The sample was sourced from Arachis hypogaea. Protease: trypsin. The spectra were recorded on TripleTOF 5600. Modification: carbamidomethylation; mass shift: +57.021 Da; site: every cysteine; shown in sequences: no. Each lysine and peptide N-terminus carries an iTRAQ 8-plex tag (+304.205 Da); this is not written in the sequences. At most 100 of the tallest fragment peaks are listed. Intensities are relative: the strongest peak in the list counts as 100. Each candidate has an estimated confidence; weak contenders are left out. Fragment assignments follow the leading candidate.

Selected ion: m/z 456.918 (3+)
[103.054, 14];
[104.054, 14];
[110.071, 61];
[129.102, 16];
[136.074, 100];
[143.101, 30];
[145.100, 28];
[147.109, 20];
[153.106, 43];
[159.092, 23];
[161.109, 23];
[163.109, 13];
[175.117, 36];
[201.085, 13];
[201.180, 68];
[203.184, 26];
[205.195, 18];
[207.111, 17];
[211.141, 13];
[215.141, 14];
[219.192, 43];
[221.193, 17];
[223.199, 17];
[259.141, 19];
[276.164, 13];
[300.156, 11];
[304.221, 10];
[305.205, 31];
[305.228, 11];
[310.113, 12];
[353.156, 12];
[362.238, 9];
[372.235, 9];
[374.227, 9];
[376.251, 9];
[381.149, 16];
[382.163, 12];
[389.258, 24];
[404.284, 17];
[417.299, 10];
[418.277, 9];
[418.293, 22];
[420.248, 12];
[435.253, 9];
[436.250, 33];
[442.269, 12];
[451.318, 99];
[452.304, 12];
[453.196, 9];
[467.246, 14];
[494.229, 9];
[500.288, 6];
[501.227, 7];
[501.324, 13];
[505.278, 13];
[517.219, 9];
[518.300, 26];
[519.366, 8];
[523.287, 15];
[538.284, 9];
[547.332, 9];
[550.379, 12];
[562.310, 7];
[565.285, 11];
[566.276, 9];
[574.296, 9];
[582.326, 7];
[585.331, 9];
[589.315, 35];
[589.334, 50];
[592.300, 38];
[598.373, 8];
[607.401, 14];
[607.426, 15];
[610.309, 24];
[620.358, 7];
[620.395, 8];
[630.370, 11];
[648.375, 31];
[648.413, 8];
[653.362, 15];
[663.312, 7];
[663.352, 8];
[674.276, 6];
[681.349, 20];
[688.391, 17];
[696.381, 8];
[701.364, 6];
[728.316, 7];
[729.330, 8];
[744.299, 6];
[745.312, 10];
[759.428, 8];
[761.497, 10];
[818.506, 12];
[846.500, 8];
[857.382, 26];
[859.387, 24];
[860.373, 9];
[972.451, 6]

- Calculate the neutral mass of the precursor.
  The neutral mass is 1367.732 Da, from (m/z − 1.00728) × 3.

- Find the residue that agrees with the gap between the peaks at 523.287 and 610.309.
  Spacing 87.022 -> serine (S), residue mass 87.032.

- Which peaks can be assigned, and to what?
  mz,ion
175.12,y1
276.16,y2
389.26,y3
518.30,y4
589.33,y5
688.39,y6
759.43,y7
467.25,y9^2+
436.25,b1
523.29,b2
610.31,b3
681.35,b4
259.14,y2-NH3
500.29,y4-H2O
505.28,b2-H2O
592.30,b3-H2O
663.35,b4-H2O
582.33,a3
300.16,internal VAE
104.05,Imm-M

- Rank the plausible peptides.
  MSSAVAEITR
Confidence: 0.99

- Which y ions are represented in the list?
  y1, y2, y3, y4, y5, y6, y7 and y9.

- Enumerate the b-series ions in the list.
  b1, b2, b3 and b4.

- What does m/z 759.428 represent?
  m/z 759.428, ion y7, the last 7 residues (AVAEITR), charge 1+.

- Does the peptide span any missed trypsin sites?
  No missed sites.